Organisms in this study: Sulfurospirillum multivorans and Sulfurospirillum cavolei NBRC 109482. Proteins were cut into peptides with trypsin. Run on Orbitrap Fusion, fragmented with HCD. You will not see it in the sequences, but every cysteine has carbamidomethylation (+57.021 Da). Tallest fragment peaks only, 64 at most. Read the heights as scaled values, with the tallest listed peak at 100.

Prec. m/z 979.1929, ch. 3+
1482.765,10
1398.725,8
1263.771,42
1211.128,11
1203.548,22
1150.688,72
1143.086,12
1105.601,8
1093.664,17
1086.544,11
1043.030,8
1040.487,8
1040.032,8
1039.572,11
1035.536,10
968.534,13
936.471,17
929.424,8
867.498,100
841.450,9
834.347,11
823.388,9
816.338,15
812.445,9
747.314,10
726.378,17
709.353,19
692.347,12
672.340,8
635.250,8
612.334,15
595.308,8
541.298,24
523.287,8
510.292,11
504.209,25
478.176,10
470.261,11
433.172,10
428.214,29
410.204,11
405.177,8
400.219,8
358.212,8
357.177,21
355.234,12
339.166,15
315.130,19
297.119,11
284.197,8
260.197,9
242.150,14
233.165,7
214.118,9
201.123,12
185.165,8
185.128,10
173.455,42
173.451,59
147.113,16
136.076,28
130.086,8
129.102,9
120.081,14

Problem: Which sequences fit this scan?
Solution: {"EANLIANPGCYPTASILGILPFLSYLK": "very high"}

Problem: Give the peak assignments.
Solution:
867.498 → y7
1150.688 → y10
1263.771 → y11
428.214 → b4
136.076 → Imm-Y
541.298 → b5
1203.548 → b11
709.353 → b7-NH3
315.130 → b3
1093.664 → y9
726.378 → b7
147.113 → y1
612.334 → b6
120.081 → Imm-F
201.123 → int(SI)
510.292 → y4
410.204 → b4-H2O
297.119 → b3-H2O
478.176 → int(PGCY)
185.128 → int(IA)
260.197 → y2
129.102 → y1-H2O
358.212 → int(LPF)
1040.487 → b10
400.219 → a4
523.287 → b5-H2O
130.086 → y1-NH3
284.197 → int(ILG)
1105.601 → y20^2
595.308 → b6-NH3
Probably mixed in: ADIGIAMGGVGSDAAIEAADIVIMTDEISK, charge 3, m/z 978.49; its peaks: b4 357.177, b5 470.261, b7 672.340, y6 692.347, y7 823.388, y8 936.471, y9 1035.536